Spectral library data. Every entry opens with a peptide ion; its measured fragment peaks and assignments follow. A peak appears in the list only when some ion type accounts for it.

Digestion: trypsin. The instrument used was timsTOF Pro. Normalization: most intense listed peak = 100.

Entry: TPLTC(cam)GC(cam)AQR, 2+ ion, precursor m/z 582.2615
284.192;6 a3
312.188;7 b3
374.212;5 y3
378.088;6 int. C(cam)GC(cam)
413.234;8 b4
474.214;9 y8-H2O++
522.735;8 y9-H2O++
531.736;38 y9++
573.259;10 b5
574.231;4 y5-NH3
591.261;44 y5
734.263;11 y6-NH3
751.288;72 y6
852.338;100 y7
965.418;62 y8
Confidence: 0.99

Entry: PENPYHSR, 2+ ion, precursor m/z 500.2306
262.153;4 y2
313.147;4 a3
341.140;18 b3
382.181;3 y3-NH3
399.202;5 y3
562.261;17 y4
642.285;13 y5-NH3
659.318;100 y5
738.317;5 b6
755.339;6 y6-H2O
773.360;58 y6
885.393;7 y7-NH3
902.401;44 y7
Confidence: 0.95

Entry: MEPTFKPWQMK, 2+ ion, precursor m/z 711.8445
233.090;9 a2
389.181;13 y3-NH3
441.171;5 b4-H2O
459.183;4 b4
509.252;5 b8++
572.798;13 y9-H2O++
581.801;100 y9++
588.238;9 b5-H2O
592.294;6 y4
606.256;8 b5
646.333;5 y10++
672.329;4 y5-NH3
689.336;31 y5
703.348;5 p-NH3++
757.394;7 int. PTFKPW
800.414;6 y6-NH3
817.431;11 y6
964.498;21 y7
1065.547;11 y8
1162.607;26 y9
Confidence: 0.99